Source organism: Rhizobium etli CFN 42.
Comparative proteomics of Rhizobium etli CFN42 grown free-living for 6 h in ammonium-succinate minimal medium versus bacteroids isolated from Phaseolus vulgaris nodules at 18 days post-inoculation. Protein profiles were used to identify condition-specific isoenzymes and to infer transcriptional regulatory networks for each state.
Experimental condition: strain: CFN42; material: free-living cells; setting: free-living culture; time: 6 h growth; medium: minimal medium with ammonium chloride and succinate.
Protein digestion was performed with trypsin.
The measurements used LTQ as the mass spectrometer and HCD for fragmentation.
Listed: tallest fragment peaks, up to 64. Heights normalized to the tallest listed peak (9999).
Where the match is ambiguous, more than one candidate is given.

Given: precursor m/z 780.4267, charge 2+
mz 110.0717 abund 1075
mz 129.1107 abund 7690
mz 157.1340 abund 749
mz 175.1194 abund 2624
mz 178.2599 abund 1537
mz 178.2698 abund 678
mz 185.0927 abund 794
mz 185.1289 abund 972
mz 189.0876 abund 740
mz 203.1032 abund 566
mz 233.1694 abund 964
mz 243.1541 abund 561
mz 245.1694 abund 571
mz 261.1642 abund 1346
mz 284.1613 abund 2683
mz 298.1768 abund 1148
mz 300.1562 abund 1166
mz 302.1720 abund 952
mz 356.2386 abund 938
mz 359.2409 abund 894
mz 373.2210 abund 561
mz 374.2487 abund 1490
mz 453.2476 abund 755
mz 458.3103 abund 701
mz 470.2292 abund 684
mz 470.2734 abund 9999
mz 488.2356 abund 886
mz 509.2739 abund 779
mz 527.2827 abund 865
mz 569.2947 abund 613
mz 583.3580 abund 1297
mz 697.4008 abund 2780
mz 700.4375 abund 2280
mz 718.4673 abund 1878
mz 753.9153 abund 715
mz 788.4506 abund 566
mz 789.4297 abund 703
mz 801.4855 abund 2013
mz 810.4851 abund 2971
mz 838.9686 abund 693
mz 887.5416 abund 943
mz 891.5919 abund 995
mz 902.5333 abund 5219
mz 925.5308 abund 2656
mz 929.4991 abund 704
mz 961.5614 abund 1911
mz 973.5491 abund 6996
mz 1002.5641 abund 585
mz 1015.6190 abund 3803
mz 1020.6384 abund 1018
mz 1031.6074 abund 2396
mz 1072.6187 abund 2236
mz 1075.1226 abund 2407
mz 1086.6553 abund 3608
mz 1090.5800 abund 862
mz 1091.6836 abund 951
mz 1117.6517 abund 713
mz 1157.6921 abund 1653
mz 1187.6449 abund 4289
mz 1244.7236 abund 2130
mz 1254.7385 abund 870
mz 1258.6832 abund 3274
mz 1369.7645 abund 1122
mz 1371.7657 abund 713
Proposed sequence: STLADVYLNLPPTR
Match confidence: near certain
Mass error: +2.1 ppm; Share of listed intensity explained: 43%; Cleavages seen: 10 of 13; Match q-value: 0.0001; Protein: Nodulation protein A (nodA, P24154); Protein's organism: Rhizobium etli
Ion assignments:
175.12	y1 +R
373.22	y3 +PT
470.27	y4 +P
583.36	y5 +L
697.40	y6 +N
810.49	y7 +L
973.55	y8 +Y
1072.62	y9 +V
1258.68	y11 +AD
1371.77	y12 +L
189.09	b2 +ST
302.17	b3 +L
488.24	b5 +AD
1090.58	b10
1187.64	b11 +P
453.25	y4-NH3
284.16	b3-H2O
470.23	b5-H2O
569.29	b6-H2O
157.13	int(LA-CO)
185.13	int(LA)
300.16	int(LAD)